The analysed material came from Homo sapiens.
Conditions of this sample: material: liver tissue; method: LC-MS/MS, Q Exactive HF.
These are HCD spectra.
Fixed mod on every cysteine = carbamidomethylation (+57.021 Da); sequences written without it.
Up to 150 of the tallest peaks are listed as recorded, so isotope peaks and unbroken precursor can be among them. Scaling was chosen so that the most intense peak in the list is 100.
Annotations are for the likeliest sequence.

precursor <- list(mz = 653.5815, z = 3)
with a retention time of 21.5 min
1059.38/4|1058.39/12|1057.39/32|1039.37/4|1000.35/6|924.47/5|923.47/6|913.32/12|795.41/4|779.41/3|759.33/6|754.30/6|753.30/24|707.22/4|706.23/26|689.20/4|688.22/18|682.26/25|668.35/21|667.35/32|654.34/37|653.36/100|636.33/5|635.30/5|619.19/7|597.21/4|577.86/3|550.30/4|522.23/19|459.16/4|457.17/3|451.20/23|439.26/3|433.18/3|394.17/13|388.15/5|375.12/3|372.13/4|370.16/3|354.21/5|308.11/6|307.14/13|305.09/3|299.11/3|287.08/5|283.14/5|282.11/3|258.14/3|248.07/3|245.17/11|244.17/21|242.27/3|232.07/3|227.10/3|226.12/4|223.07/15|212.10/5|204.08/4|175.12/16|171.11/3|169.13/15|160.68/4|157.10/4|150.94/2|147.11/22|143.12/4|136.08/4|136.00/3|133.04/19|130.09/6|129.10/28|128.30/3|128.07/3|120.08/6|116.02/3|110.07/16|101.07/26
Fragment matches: 129.10 is y1-H2O; 130.09 is y1-NH3; 133.04 is imm C(cam); 147.11 is y1; 157.10 is internal VG; 204.08 is internal CA-CO; 212.10 is b2; 232.07 is internal CA; 248.07 is internal CS; 307.14 is y2; 372.13 is b3; 394.17 is y3; 433.18 is y4-H2O; 451.20 is y4; 457.17 is y8++; 459.16 is b4; 522.23 is y5; 619.19 is b5; 682.26 is y6; 688.22 is b6-H2O; 689.20 is b6-NH3; 706.23 is b6; 753.30 is y7; 754.30 is y7 M+1; 913.32 is y8; 1000.35 is y9; 1039.37 is y10-H2O; 1057.39 is y10; 1058.39 is y10 M+1
Peptide: PNCSCSPVGSCACAGSCK
Estimated confidence: 99%
Modifications: only the fixed ones
Formula: C72H119N25O29S5
Mass error: +0.9 ppm
Intensity explained: 44%
Species: Homo sapiens
Precursor neutral mass: 1957.723 Da
Order not shown by the fragments: P1-N2, P7-V8